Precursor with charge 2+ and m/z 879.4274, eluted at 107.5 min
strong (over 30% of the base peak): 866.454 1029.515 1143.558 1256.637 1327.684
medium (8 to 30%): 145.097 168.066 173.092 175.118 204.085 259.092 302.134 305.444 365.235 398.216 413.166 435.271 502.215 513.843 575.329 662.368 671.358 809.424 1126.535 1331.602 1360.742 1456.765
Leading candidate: TAEEALNYGFSGVMLR
Probability correct: 99%
PTMs: none; Backbone bonds with an ion: 11 of 15; From protein: NADH dehydrogenase [ubiquinone] iron-sulfur protein 2, mitochondrial (NDUFS2, O75306); Species: Homo sapiens; Observed mass: 1756.840 Da; Termini: one end was not made by the enzyme; Order not shown by the fragments: T1-A2, G12-L15
Identified fragments: {"145.097": "a2", "173.092": "b2", "175.118": "y1", "259.092": "int(EE)", "302.134": "b3", "413.166": "b4-H2O", "502.215": "b5", "575.329": "y5", "662.368": "y6", "809.424": "y7", "866.454": "y8", "1029.515": "y9", "1126.535": "y10-NH3", "1143.558": "y10", "1256.637": "y11", "1327.684": "y12"}

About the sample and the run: The sample was taken from Homo sapiens. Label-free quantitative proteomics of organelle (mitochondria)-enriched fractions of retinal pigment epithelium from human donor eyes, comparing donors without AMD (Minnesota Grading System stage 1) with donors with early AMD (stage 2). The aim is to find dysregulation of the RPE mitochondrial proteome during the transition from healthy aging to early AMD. Sample conditions: material: retinal pigment epithelium, organelle-enriched fraction; clinical group: no AMD (Minnesota Grading System stage 1). The enzyme used for digestion was trypsin. Instrument used: Orbitrap Fusion Lumos.